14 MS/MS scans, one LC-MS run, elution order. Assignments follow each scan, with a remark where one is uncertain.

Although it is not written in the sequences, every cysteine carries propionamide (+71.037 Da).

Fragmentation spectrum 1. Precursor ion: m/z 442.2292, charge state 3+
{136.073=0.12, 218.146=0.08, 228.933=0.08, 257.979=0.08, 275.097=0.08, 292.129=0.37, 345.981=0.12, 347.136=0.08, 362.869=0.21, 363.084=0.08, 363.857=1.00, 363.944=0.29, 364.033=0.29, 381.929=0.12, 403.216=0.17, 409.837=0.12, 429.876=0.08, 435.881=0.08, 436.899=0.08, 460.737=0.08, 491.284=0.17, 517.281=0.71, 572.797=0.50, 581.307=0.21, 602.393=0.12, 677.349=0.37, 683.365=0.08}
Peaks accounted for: 218.15 [y2 +AK] | 491.28 [y5 +SVS] | 677.35 [y7 +DA] | 460.74 [y9++ +DK] | 517.28 [y10++ +L] | 581.31 [y11++ +Q] | 292.13 [b2 +YQ] | 572.80 [y11-NH3++] | 275.10 [b2-NH3] | 136.07 [Y immonium]
Interpretation: YQLDKDASVSAK
Chance of being right: 99%
Runners-up: none
PTMs: none
Monoisotopic mass: 1323.6670 Da
Mass error: -1.0 ppm
Matched intensity: 46%
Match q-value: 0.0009
Organism: Dicentrarchus labrax
Residues whose order the peaks leave open: D4-K5, D6-A7, S8-S10, A11-K12

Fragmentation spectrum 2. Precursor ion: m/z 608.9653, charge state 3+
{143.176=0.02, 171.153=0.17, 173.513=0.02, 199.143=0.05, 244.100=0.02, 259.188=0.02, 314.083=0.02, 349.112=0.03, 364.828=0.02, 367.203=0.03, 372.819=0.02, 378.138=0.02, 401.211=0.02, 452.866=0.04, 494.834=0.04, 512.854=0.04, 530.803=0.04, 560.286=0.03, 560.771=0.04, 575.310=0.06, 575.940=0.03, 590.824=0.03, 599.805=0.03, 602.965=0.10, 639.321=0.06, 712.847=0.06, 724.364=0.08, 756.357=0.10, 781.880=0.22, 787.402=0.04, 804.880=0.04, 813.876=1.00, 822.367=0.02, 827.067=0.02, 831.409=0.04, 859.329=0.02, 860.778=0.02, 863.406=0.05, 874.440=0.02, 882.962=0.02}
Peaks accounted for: 367.20 [y6++] | 639.32 [y11++] | 712.85 [y12++ +M[+15.9949]] | 756.36 [y13++ +S] | 813.88 [y14++ +D] | 863.41 [y15++ +V] | 575.94 [y15+++] | 199.14 [b2 +VV] | 831.41 [y7-NH3] | 724.36 [y13-CH4SO++] | 804.88 [y14-H2O++] | 602.97 [parent-H2O+++]
Interpretation: VVDSM[+15.9949]QSTLDSEVRSR
Chance of being right: 90%
Runners-up: none
PTMs: oxidation on M5
Monoisotopic mass: 1823.8683 Da
Mass error: +3.1 ppm
Matched intensity: 61%
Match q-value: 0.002
Residues whose order the peaks leave open: Q6-D10, S11-R16

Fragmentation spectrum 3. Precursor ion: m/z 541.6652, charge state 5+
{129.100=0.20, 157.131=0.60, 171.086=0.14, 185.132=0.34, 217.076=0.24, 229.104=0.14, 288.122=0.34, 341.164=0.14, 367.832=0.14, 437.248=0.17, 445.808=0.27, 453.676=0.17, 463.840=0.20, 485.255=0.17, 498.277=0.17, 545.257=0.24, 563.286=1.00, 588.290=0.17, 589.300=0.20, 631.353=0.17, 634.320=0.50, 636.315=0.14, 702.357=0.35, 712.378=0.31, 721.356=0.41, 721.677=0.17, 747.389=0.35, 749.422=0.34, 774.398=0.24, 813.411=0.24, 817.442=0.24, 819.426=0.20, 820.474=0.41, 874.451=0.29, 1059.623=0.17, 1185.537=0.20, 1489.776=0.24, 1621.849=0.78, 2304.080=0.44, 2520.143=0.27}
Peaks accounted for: 712.38 [y6] | 813.41 [y7 +T] | 1185.54 [y10 +EQD] | 721.36 [y12++ +KK] | 2304.08 [y20] | 2520.14 [y22 +TD] | 157.13 [a2]
Interpretation: AITDAAM[+15.9949]MAEELKKEQDTSAHLER
Chance of being right: 45%
Runners-up: AITDAAMM[+15.9949]AEELKKEQDTSAHLER [45%]
The peaks do not settle the modification site.

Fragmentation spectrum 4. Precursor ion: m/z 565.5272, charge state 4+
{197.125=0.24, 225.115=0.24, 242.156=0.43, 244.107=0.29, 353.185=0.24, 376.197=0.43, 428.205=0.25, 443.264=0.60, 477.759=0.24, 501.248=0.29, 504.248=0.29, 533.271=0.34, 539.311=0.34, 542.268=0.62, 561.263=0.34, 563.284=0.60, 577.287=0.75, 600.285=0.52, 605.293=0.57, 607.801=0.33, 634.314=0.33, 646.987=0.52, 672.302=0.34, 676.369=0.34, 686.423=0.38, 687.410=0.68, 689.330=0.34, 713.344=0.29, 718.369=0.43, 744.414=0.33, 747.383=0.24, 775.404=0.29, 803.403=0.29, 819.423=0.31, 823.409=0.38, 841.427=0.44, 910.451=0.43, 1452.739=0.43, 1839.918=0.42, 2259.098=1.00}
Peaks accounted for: 376.20 [y3 +SNR] | 600.29 [y5 +SH] | 841.43 [y7 +QL] | 477.76 [y8++ +I] | 607.80 [y10++ +ME] | 689.33 [b6] | 533.27 [y9-H2O++] | 672.30 [b6-NH3] | 2259.10 [parent]
Interpretation: KKMEGDLNEMEIQLSHSNR
Chance of being right: 90%
Runners-up: none
PTMs: none
Monoisotopic mass: 2258.0784 Da
Mass error: +0.6 ppm
Matched intensity: 25%
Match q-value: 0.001
Organism: Dicentrarchus labrax
Residues whose order the peaks leave open: K1-D6, L7-E9, M10-E11, Q13-L14, S15-H16, S17-R19

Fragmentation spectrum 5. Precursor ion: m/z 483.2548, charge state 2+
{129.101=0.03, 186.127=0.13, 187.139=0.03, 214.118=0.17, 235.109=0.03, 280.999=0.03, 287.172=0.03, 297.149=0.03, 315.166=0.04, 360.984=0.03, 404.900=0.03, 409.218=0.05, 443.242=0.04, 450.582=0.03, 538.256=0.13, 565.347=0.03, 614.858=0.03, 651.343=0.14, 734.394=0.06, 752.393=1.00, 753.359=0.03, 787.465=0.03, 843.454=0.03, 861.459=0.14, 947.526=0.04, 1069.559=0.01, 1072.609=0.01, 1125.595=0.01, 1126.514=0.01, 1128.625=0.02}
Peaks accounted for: 409.22 [y3 +FSR] | 538.26 [y4 +E] | 651.34 [y5 +L] | 752.39 [y6 +T] | 214.12 [b2 +NV] | 315.17 [b3 +T] | 287.17 [a3] | 235.11 [FS internal]
Interpretation: NVTLEFSR
Chance of being right: 98%
Runners-up: none
PTMs: none
Monoisotopic mass: 964.4978 Da
Mass error: -2.8 ppm
Matched intensity: 66%
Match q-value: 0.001
Residues whose order the peaks leave open: N1-V2, F6-R8

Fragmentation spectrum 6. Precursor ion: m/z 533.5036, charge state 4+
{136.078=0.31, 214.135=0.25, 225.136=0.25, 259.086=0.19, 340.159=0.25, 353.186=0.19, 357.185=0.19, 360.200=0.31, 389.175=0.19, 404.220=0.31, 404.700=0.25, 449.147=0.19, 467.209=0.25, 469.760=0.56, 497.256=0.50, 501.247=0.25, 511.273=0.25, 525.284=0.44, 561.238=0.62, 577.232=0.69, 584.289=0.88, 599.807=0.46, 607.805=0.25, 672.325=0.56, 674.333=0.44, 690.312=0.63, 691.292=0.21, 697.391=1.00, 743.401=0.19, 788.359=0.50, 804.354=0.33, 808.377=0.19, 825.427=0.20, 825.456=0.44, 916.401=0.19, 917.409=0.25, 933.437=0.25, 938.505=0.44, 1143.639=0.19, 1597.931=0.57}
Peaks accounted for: 360.20 [y3 +ANR] | 497.26 [y4 +H] | 584.29 [y5 +S] | 825.43 [y7 +QL] | 938.51 [y8 +I] | 469.76 [y8++] | 599.81 [y10++ +ME] | 577.23 [b5] | 690.31 [b6 +L] | 804.35 [b7 +N] | 467.21 [b8++ +E] | 404.22 [y7-H2O++] | 404.70 [y7-NH3++] | 525.28 [y9-H2O++]
Interpretation: KM[+15.9949]EGDLNEMEIQLSHANR
Chance of being right: 85%
Runners-up: KMEGDLNEM[+15.9949]EIQLSHANR [15%]
The peaks do not settle the modification site.
PTMs: oxidation on M2
Monoisotopic mass: 2129.9834 Da
Mass error: +0.9 ppm
Matched intensity: 43%
Residues whose order the peaks leave open: K1-D5, M9-E10, Q12-L13, A16-R18

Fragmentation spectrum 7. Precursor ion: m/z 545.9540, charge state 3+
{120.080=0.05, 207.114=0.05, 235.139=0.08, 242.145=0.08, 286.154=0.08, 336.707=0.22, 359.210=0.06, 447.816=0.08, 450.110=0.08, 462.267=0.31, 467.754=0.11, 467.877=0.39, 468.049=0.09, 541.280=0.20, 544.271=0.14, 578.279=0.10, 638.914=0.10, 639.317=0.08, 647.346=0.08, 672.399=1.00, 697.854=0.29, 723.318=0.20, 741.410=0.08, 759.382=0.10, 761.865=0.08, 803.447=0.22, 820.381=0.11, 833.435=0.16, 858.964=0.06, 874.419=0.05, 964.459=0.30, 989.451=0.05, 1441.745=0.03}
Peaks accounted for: 462.27 [y4] | 672.40 [y6 +PL] | 336.71 [y6++] | 803.45 [y7 +M] | 697.85 [y13++] | 964.46 [b9] | 120.08 [F immonium]
Interpretation: LQGGKDFSMPLTVSR
Chance of being right: 90%
Runners-up: none
PTMs: none
Monoisotopic mass: 1634.8450 Da
Mass error: -3.0 ppm
Matched intensity: 47%
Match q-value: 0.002
Residues whose order the peaks leave open: L1-Q2, G3-S8, P10-L11, T12-R15

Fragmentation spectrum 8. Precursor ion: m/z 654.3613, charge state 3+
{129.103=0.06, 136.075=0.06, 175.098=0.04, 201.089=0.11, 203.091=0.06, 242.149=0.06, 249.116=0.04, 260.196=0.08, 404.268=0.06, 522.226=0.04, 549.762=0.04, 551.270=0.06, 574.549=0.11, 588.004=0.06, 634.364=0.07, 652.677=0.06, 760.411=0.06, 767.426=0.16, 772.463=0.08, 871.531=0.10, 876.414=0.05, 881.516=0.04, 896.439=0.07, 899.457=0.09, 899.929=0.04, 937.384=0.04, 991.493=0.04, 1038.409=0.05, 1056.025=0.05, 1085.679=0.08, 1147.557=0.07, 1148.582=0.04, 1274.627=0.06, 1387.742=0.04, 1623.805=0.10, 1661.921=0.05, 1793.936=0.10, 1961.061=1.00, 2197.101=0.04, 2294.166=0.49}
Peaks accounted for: 260.20 [y2 +LK] | 772.46 [y6] | 871.53 [y7 +V] | 1085.68 [y9 +TL] | 767.43 [y13++] | 1661.92 [y14 +K] | 201.09 [b2 +AE] | 876.41 [b8] | 129.10 [y1-H2O] | 899.46 [b16-NH3++]
Interpretation: AEVKFEGDTLVNRIELK
Chance of being right: 90%
Runners-up: none
PTMs: none
Monoisotopic mass: 1960.0629 Da
Mass error: -0.4 ppm
Matched intensity: 22%
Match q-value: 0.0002
Organism: Aequorea victoria
Residues whose order the peaks leave open: A1-E2, F5-D8, T9-L10, N12-E15, L16-K17

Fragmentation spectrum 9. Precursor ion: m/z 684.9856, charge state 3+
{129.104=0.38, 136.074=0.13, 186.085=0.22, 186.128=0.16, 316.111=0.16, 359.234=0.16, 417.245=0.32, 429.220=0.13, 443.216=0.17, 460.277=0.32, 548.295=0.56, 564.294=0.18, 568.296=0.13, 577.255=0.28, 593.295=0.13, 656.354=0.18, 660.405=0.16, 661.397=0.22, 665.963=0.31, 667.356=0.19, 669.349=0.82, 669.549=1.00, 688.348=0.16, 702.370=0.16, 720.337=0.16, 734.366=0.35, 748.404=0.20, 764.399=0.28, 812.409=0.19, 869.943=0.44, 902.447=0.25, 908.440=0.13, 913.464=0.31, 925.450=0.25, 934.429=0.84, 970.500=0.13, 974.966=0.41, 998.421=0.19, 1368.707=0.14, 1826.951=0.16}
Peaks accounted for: 577.26 [y5] | 998.42 [y8 +EYE] | 720.34 [y12++] | 812.41 [y14++ +AI] | 934.43 [y16++ +ED] | 186.09 [b2 +NA] | 136.07 [Y immonium]
Interpretation: NAEDAIEALKEYEPEM[+15.9949]GK
Chance of being right: 90%
Runners-up: none
PTMs: oxidation on M16
Monoisotopic mass: 2051.9358 Da
Mass error: -0.4 ppm
Matched intensity: 18%
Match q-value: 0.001
Residues whose order the peaks leave open: N1-A2, E3-D4, A5-I6, E7-K10, E11-E13, P14-K18

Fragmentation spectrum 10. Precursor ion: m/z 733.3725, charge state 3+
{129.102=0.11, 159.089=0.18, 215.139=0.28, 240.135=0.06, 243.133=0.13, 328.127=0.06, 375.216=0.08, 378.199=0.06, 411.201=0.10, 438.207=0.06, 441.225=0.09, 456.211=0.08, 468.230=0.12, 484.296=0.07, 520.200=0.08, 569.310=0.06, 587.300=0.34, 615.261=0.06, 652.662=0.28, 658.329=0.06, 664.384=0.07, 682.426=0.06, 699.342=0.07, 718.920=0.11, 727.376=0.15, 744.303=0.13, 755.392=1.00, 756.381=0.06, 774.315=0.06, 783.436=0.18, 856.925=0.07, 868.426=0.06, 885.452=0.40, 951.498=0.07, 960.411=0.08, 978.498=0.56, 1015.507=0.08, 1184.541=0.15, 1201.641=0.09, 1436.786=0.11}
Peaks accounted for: 375.22 [y3 +DKI] | 587.30 [y5 +PD] | 658.33 [y6 +A] | 755.39 [y7 +P] | 378.20 [y7++] | 1436.79 [y13] | 783.44 [y14++ +E] | 885.45 [y16++ +GM[+15.9949]] | 978.50 [y17++ +W] | 652.66 [y17+++] | 243.13 [b2 +EI] | 960.41 [b8] | 411.20 [b3-H2O] | 468.23 [b4-H2O] | 615.26 [b5-H2O] | 744.30 [b6-H2O] | 1184.54 [b10-H2O] | 215.14 [a2] | 727.38 [parent-H2O+++] | 456.21 [PDDK internal] | 159.09 [W immonium]
Interpretation: EIWGM[+15.9949]EPTLEKIPAPDDKI
Chance of being right: 99%
Runners-up: none
PTMs: oxidation on M5
Monoisotopic mass: 2197.0977 Da
Mass error: -0.9 ppm
Matched intensity: 77%
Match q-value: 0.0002
Residues whose order the peaks leave open: E1-I2, G4-M5, P7-T8, L9-I12, P15-D16, D17-I19

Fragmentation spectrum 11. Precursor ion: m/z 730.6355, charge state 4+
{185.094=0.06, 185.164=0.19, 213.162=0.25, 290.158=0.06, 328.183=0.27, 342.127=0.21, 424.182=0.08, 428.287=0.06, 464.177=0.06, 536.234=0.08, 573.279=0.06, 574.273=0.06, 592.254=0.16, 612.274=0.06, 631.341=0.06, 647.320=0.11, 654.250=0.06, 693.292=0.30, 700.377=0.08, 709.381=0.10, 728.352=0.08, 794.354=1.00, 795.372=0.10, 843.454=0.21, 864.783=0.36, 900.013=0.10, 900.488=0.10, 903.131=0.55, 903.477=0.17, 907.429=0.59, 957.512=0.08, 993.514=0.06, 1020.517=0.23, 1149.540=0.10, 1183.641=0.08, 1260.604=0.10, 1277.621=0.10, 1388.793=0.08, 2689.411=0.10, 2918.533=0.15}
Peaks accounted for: 592.25 [y4] | 693.29 [y5 +T] | 794.35 [y6 +T] | 907.43 [y7 +L] | 1020.52 [y8 +L] | 1149.54 [y9 +E] | 1277.62 [y10 +Q] | 1183.64 [y20++] | 864.78 [y22+++ +PE] | 903.13 [y23+++ +D] | 213.16 [b2 +VL] | 328.18 [b3 +D] | 1260.60 [y10-NH3] | 185.16 [a2]
Interpretation: VLDPEATGTIKKEFLQELLTTQCDR
Chance of being right: 90%
Runners-up: none
PTMs: only the fixed ones
Monoisotopic mass: 2918.5059 Da
Mass error: +2.4 ppm
Matched intensity: 63%
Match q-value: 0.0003
Residues whose order the peaks leave open: V1-L2, P4-E5, A6-L15, Q22-R25

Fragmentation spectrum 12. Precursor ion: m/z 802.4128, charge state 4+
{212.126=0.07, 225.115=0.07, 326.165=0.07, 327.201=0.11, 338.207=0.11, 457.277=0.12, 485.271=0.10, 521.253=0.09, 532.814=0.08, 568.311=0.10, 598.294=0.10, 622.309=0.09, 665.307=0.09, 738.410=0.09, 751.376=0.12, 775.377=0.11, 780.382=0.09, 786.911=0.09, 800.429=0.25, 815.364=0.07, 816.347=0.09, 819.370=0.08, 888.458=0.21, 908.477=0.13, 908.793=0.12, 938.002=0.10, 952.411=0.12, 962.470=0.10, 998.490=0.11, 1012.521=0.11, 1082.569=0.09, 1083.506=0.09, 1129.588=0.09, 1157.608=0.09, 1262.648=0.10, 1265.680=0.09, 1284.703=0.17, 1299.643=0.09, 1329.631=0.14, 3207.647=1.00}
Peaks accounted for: 815.36 [y6] | 952.41 [y7 +H] | 1082.57 [y18++] | 338.21 [b3 +[-17.0265]-QLL] | 485.27 [b4 +F] | 1284.70 [b11] | 568.31 [b5-H2O] | 457.28 [a4]
Interpretation: [-17.0265]-QLLFTADDRIKPCIGGVILFHETM[+15.9949]YQK
Chance of being right: 60%
Runners-up: anything else [40%]

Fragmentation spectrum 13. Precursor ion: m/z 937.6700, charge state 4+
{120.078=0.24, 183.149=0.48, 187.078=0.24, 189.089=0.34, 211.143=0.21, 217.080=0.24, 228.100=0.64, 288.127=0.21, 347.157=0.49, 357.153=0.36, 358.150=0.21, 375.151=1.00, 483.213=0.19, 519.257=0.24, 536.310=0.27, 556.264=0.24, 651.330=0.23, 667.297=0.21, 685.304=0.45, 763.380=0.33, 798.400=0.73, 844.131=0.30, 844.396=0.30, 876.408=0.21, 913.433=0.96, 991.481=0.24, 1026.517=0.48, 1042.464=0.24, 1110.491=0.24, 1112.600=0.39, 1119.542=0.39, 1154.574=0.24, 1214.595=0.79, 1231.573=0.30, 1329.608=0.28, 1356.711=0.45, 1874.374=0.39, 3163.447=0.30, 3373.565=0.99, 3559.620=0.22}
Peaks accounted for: 536.31 [y4] | 651.33 [y5 +D] | 798.40 [y6 +F] | 913.43 [y7 +D] | 1026.52 [y8 +L] | 1214.60 [y10 +GM] | 1329.61 [y11 +D] | 3163.45 [y27] | 3373.57 [y29 +PI] | 876.41 [y30++++ +E] | 3559.62 [y31 +G] | 189.09 [b2 +ST] | 375.15 [b4 +GE] | 228.10 [b3-H2O] | 347.16 [a4] | 217.08 [SE internal] | 556.26 [PISEE internal] | 685.30 [PISEEE internal] | 120.08 [F immonium]
Interpretation: STGEPISEEEIDELMKDGDKNTDGMLDFDEFLK
Chance of being right: 90%
Runners-up: none
PTMs: none
Monoisotopic mass: 3746.6703 Da
Mass error: -5.2 ppm
Matched intensity: 59%
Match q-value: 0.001
Organism: Dicentrarchus labrax
Residues whose order the peaks leave open: S1-T2, P5-I6, S7-T22, G24-M25, E30-K33

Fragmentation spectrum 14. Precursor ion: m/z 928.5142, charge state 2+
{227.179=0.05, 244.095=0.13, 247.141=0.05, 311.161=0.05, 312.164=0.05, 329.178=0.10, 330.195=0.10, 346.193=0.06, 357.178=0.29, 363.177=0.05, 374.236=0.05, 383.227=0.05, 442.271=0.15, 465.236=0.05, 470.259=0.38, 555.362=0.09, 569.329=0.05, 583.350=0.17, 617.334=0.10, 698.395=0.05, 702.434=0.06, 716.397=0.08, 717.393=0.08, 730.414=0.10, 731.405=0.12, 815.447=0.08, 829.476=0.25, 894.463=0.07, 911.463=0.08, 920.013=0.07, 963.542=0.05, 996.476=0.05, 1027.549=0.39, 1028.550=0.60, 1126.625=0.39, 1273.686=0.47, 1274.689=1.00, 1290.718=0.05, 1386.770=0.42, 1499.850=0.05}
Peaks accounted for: 1027.55 [y8] | 1126.63 [y9 +V] | 1273.69 [y10 +F] | 1386.77 [y11 +I] | 1499.85 [y12 +L] | 244.10 [b3 +GAD] | 357.18 [b4 +I] | 470.26 [b5 +L] | 583.35 [b6 +I] | 730.41 [b7 +F] | 829.48 [b8 +V] | 1290.72 [b12] | 911.46 [y7-NH3] | 920.01 [parent-NH3++] | 363.18 [PHQ internal]
Interpretation: GADILIFVVPHQFIMR
Chance of being right: 90%
Runners-up: none
PTMs: none
Monoisotopic mass: 1855.0178 Da
Mass error: -2.2 ppm
Matched intensity: 50%
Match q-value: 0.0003
Residues whose order the peaks leave open: G1-D3, V9-Q12, F13-R16

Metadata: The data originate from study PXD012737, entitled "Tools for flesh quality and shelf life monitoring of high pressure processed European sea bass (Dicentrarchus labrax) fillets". Derived from Dicentrarchus labrax. Recorded for this sample: run type: pooled QC. Protease: trypsin. Measured on TripleTOF 5600.